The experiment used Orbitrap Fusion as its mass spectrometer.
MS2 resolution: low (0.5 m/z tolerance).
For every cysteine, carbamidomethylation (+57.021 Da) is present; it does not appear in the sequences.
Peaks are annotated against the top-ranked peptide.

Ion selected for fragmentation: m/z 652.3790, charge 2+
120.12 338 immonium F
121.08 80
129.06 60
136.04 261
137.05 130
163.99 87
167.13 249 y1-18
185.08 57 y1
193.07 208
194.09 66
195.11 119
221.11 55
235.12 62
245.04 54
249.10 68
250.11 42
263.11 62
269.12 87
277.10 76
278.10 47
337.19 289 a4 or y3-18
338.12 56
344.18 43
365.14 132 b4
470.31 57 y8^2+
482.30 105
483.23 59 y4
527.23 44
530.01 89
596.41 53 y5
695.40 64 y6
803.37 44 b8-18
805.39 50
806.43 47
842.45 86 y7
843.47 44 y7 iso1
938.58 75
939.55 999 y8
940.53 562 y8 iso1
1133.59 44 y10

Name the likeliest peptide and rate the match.
AVGHPFVIQLGR(+10)
Confidence: 0.99